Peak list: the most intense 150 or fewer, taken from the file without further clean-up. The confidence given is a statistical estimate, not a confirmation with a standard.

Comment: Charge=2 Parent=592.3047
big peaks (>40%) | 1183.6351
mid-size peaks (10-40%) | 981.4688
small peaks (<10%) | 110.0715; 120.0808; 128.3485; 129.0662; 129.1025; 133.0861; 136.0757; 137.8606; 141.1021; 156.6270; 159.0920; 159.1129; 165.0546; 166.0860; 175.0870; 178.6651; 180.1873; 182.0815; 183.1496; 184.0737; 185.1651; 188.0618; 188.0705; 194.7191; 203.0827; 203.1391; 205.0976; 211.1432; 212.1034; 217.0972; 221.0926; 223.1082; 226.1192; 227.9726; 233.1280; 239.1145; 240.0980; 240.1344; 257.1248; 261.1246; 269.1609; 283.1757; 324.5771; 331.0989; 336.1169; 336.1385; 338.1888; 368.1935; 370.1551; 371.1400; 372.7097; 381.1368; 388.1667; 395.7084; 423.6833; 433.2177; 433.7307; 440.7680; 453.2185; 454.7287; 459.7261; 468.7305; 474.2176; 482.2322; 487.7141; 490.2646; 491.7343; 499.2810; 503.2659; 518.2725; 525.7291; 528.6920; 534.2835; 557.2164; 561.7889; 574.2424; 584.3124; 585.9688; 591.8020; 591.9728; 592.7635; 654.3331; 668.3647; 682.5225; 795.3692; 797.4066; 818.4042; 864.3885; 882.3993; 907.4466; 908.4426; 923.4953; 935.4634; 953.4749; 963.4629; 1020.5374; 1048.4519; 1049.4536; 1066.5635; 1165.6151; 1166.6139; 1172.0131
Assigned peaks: y2+ +IA (203.1391); y9+ (1020.5374); b2+ +YP (261.1246); b4+ +NK (503.2659); b6+ +YE (795.3692); b7+ +S (882.3993); b8+ +V (981.4688); b7-H2O+ (864.3885); b8-H2O+ (963.4629); b8-H2O++ (482.2322); a2+ (233.1280); a8+ (953.4749); immonium Y (136.0757)
Proposed sequence: YPNKYESVIA
Probability correct: 0.99
Modifications: none | Chemical formula: C55H82N12O17 | Monoisotopic mass: 1182.5921 Da | Cleavages seen: 6 of 9 | Species: Homo sapiens | Order taken from the database: N3-K4, Y5-E6, I9-A10

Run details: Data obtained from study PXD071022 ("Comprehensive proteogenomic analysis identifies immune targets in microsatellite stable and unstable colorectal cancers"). Sample from Homo sapiens. Sample conditions: material: primary tumor tissue (colon); clinical group: colorectal adenocarcinoma; extract: HLA class I peptides (W6/32 immunoprecipitation). The peptides were analyzed without enzymatic digestion. The experiment used Orbitrap Ascend as its mass spectrometer.